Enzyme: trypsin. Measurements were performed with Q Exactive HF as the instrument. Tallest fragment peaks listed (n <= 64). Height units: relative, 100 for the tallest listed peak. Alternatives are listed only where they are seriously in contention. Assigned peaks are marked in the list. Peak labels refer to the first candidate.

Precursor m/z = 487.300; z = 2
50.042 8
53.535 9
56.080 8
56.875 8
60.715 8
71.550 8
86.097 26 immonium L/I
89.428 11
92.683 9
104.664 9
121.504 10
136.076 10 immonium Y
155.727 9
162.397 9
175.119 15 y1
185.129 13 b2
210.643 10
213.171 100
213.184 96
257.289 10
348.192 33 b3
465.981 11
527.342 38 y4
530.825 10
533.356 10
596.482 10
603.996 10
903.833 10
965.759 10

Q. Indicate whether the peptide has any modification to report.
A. The answer is no.

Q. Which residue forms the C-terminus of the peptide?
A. R, arginine.

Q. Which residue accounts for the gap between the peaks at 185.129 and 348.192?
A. The peaks are 163.063 apart, matching tyrosine (Y) with residue mass 163.063.

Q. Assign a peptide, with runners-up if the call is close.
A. LAYVPVRR
Probability correct: 98%

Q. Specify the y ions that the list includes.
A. y1 and y4.

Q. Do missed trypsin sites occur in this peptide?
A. Total missed: 1 (after R7).